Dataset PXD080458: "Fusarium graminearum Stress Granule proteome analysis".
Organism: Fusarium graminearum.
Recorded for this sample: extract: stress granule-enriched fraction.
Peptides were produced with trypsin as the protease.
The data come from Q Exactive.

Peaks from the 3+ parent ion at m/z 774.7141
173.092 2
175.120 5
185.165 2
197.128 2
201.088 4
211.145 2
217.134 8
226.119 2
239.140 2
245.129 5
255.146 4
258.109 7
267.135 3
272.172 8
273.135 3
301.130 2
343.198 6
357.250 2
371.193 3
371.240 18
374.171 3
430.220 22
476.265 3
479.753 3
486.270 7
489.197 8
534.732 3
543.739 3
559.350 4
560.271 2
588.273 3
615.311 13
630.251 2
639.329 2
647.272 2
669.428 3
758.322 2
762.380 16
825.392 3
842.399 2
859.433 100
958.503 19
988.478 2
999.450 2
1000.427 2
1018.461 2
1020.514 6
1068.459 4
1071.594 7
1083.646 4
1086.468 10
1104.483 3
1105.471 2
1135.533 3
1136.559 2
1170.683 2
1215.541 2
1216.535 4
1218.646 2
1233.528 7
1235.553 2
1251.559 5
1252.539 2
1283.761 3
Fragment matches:
| m/z | ion |
|---|---|
| 175.120 | y1+ +R |
| 272.172 | y2+ +P |
| 371.240 | y3+ +V |
| 486.270 | y4+ +D |
| 615.311 | y5+ +E |
| 762.380 | y6+ +F |
| 859.433 | y7+ +P |
| 430.220 | y7++ |
| 958.503 | y8+ +V |
| 479.753 | y8++ |
| 1071.594 | y9+ +I |
| 1218.646 | y10+ +F |
| 201.088 | b2+ +AE |
| 258.109 | b3+ +G |
| 371.193 | b4+ +I |
| 1104.483 | b12+ |
| 1251.559 | b13+ +F |
| 255.146 | y2-NH3+ |
| 842.399 | y7-NH3+ |
| 999.450 | b11-H2O+ |
| 1000.427 | b11-NH3+ |
| 1086.468 | b12-H2O+ |
| 173.092 | a2+ |
| 343.198 | a4+ |
| 197.128 | int(VP) |
| 217.134 | int(PF-CO) |
| 245.129 | int(PF) |
| 374.171 | int(PFE) |
| 489.197 | int(PFED) |
Peptide matches: {"AEGISEGNTGTSFIVPFEDVPR": "near certain, 99%"}
Modified residues: none
Molecular formula: C102H156N26O36
Monoisotopic mass: 2321.1176 Da
Precursor mass error: +1.3 ppm
Bond coverage: 13 of 21
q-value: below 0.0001
Residues whose order the peaks leave open: A1-E2, S5-S12